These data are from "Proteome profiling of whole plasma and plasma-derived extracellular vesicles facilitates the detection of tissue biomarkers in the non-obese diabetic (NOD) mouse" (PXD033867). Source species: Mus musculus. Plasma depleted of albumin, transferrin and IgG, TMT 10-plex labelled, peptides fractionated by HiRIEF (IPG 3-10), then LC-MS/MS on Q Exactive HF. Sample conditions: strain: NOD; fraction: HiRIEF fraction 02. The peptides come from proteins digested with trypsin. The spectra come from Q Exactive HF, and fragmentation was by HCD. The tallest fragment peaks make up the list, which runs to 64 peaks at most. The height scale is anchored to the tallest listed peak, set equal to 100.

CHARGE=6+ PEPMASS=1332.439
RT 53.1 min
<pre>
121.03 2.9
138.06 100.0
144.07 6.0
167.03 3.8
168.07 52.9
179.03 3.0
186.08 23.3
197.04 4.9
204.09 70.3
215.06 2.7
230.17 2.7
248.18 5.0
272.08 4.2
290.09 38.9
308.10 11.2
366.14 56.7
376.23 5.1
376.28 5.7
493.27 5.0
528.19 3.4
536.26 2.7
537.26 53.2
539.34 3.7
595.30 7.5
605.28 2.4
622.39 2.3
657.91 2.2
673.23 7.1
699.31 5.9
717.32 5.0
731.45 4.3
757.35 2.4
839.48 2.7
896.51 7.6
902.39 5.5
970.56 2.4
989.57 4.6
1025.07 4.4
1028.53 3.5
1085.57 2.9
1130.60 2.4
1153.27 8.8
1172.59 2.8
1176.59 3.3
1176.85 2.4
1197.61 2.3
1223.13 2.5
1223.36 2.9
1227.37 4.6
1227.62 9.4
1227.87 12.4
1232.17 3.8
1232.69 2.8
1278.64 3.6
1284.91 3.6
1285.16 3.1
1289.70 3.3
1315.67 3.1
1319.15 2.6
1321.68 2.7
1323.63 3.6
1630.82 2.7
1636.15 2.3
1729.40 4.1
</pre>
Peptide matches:
#1 [+229.1629]-EMDIVFHEHQDNGTQDDSLTLASVNTDFAFSLYK[+229.1629]K[+229.1629] carrying about 3285 Da of N-glycan of unsettled composition, taking the precursor as the M+1 isotope peak | 90%
Ions assigned: [(376.28, "y(1)"), (622.39, "y(6)²⁺"), (657.91, "y(7)²⁺"), (731.45, "y(8)²⁺"), (839.48, "y(10)²⁺"), (896.51, "y(11)²⁺"), (989.57, "y(13)²⁺"), (1025.07, "y(14)²⁺"), (1289.70, "y(19)²⁺"), (605.28, "b(3)"), (138.06, "HexNAc fragment"), (144.07, "HexNAc fragment"), (168.07, "HexNAc-2H2O"), (186.08, "HexNAc-H2O"), (204.09, "HexNAc"), (366.14, "HexHexNAc"), (528.19, "Hex2HexNAc"), (1176.59, "Y0⁴⁺"), (1227.37, "Y1⁴⁺"), (1636.15, "Y1³⁺"), (230.17, "whole tag"), (1176.85, "Y0⁴⁺+i"), (1227.62, "Y1⁴⁺+i"), (1227.87, "Y1⁴⁺+2i")]